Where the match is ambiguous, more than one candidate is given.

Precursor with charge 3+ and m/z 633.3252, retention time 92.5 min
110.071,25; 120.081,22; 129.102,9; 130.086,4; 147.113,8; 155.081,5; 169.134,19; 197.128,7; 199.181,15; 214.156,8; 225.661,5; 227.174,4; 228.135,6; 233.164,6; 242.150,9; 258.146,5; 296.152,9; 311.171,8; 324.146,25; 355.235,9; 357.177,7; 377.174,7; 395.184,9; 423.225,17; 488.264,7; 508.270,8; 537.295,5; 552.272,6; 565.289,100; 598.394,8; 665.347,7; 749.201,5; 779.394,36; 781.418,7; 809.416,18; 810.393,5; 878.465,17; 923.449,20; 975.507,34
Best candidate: HWALGPFNPVNLEFEK
ID confidence: high, 99%
PTMs: none
Intensity explained: 88%
Cleavages seen: 12 of 15
From protein: Glycosyltransferase N-terminal domain-containing protein (A0A3Q7IZR8)
Residues: 238-253
Observed mass: 1896.954 Da
Order taken from the database: H1-W2, P6-F7, F14-E15
Fragment ions:
110.07: immonium H
120.08: immonium F
129.10: y1-H2O
130.09: y1-NH3
147.11: y1
155.08: GP internal
169.13: PV-CO internal
197.13: PV internal
228.14: NL internal
242.15: ALG internal
258.15: y2-H2O
296.15: a2
311.17: NPV internal
324.15: b2
357.18: NLE internal
377.17: b3-H2O
395.18: b3
423.23: y3
488.26: y8^2
508.27: b4
537.30: a5
552.27: y4
565.29: b5
665.35: y5
779.39: y6
781.42: a7
809.42: b7
878.47: y7
923.45: b8
975.51: y8

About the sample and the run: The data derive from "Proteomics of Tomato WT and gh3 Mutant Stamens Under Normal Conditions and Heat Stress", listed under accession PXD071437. Organism of origin: Solanum lycopersicum. Sample conditions: strain: Micro-Tom; material: stamens from 10 mm floral buds. Protein cleavage by trypsin. Spectra from Q Exactive.